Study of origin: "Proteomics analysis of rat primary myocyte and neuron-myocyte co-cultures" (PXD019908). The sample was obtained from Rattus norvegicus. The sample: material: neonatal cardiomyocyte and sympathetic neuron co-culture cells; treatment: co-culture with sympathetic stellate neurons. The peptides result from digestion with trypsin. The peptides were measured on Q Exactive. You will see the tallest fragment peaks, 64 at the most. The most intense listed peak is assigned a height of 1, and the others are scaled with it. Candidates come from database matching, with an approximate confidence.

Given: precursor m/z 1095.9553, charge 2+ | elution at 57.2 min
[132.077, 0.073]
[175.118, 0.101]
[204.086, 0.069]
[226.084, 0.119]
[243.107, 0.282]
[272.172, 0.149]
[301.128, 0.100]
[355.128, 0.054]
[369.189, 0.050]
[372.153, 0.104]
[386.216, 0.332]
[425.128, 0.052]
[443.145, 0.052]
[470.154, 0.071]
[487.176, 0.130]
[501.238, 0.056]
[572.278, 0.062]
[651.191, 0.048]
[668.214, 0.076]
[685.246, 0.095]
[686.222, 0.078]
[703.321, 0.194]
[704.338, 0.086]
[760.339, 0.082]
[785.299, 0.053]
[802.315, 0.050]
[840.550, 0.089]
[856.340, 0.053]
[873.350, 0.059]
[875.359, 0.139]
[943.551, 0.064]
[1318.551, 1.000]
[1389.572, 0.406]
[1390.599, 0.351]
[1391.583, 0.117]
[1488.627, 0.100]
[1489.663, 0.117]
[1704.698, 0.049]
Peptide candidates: {"NQEDSEVAPSC(cam)VGDMADNPR": 0.99}
Calculated mass: 2189.8954 Da
Mass error: +0.3 ppm
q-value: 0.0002
Measured neutral mass: 2189.896 Da
Assigned peaks: {"175.118": "y1+", "272.172": "y2+", "386.216": "y3+", "501.238": "y4+", "572.278": "y5+", "703.321": "y6+", "875.359": "y8+", "1318.551": "y12+", "1389.572": "y13+", "1488.627": "y14+", "1704.698": "y16+", "243.107": "b2+", "372.153": "b3+", "487.176": "b4+", "802.315": "b7+", "873.350": "b8+", "369.189": "y3-NH3+", "226.084": "b2-NH3+", "355.128": "b3-NH3+", "470.154": "b4-NH3+", "685.246": "b6-H2O+", "686.222": "b6-NH3+", "785.299": "b7-NH3+", "856.340": "b8-NH3+"}